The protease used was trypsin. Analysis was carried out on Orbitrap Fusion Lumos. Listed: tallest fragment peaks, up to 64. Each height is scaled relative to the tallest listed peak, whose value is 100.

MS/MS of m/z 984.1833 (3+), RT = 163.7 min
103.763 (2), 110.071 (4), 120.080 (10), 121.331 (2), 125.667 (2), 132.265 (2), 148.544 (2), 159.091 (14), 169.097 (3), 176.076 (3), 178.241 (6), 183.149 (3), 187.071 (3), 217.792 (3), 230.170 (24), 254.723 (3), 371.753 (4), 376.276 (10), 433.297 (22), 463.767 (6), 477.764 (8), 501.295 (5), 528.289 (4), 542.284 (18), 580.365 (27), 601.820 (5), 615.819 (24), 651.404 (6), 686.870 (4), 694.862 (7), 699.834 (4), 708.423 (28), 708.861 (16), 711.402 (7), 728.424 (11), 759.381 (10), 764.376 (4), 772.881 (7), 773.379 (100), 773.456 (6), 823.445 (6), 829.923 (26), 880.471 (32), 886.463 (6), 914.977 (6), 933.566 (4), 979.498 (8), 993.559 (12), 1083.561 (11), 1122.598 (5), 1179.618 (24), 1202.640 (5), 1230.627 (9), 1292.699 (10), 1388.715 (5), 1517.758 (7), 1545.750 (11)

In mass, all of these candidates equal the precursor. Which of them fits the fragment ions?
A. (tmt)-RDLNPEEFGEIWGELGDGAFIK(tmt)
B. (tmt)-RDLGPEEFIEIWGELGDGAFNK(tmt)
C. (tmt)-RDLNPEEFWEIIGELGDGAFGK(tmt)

Candidate C. b and y ions matched: 9 for A, 6 for B and 25 for C.

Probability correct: 0.99
Fragment assignments: 120.080 is imm. F, 159.091 is imm. W, 187.071 is internal-GE, 230.170 is intact tag, 376.276 is y_1, 433.297 is y_2, 477.764 is b_6++, 501.295 is b_2, 542.284 is b_7++, 580.365 is y_3, 615.819 is b_8++, 651.404 is y_4, 708.423 is y_5, 708.861 is b_9++, 711.402 is b_4-NH3, 728.424 is b_4, 764.376 is b_10-H2O++, 773.379 is b_10++, 823.445 is y_6, 829.923 is b_11++, 880.471 is y_7, 886.463 is b_12++, 914.977 is b_13++, 979.498 is b_14++, 993.559 is y_8, 1083.561 is b_7, 1122.598 is y_9, 1179.618 is y_10, 1202.640 is a_8, 1230.627 is b_8, 1292.699 is y_11, 1517.758 is a_10, 1545.750 is b_10